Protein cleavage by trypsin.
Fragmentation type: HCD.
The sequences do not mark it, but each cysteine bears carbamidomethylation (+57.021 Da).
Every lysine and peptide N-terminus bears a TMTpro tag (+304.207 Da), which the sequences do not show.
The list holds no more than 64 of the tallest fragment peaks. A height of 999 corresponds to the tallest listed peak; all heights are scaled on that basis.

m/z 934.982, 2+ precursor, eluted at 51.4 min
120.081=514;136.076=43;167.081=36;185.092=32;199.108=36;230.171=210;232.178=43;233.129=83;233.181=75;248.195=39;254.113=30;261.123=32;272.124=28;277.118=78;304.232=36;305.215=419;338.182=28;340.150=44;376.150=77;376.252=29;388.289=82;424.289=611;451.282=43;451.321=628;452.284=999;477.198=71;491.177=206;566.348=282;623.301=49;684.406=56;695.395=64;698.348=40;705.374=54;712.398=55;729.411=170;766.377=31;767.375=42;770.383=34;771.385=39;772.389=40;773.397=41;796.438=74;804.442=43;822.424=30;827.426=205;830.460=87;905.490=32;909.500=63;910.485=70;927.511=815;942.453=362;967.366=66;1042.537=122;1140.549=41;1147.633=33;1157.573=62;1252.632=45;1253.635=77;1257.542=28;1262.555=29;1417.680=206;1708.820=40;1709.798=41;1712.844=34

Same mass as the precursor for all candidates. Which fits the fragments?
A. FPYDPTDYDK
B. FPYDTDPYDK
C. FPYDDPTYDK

Chosen: C (FPYDDPTYDK). b and y ion matches: 10 for A, 10 for B and 13 for C.

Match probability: 0.99
Ions assigned:
120.081  imm F
136.076  imm Y
199.108  int PT
233.129  int PY-CO
261.123  int PY
305.215  whole tag
376.150  int PYD
424.289  a1
451.321  y1
452.284  b1
477.198  int DPTY
491.177  int PYDD
566.348  y2
684.406  a3
712.398  b3
729.411  y3
827.426  b4
830.460  y4
909.500  y5-H2O
910.485  y5-NH3
927.511  y5
942.453  b5
1042.537  y6
1140.549  b7
1157.573  y7
1417.680  y9